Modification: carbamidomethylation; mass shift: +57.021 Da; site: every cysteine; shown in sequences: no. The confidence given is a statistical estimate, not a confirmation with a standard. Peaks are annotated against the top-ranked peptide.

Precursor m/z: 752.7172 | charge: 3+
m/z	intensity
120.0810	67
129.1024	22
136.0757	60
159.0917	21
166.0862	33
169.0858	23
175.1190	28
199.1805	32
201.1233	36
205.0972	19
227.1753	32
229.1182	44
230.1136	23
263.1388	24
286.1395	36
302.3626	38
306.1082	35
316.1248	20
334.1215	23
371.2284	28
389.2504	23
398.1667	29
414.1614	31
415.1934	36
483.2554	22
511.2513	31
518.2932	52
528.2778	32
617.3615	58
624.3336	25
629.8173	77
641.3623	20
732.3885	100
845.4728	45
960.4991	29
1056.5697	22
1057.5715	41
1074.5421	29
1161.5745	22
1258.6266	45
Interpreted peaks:
y1 175.1190
y3 389.2504
y4 518.2932
y5 617.3615
y6 732.3885
y7 845.4728
y8 960.4991
y9 1074.5421
y10 1161.5745
y11 1258.6266
y11^2+ 629.8173
b4 316.1248
b5 415.1934
b6 528.2778
b7 641.3623
b5-17 398.1667
b6-17 511.2513
b7-17 624.3336
internal LL-28 199.1805
internal LD-28 201.1233
internal LL 227.1753
internal LD 229.1182
internal PSND 414.1614
Best candidate: SGGNVLLLDEPSNDLDVETLR 0.99
PTMs: none
Mass error: +0.7 ppm
Share of listed intensity explained: 62%
Bonds covered: 14 of 20
Species: Legionella pneumophila
Precursor neutral mass: 2255.130 Da
Residues whose order the peaks leave open: S1-N4, L8-E10, T19-L20

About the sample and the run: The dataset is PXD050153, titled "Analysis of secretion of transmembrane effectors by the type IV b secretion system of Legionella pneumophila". The origin of the sample is Legionella pneumophila. The enzyme used for digestion was trypsin. How were the spectra acquired? On Q Exactive, using HCD.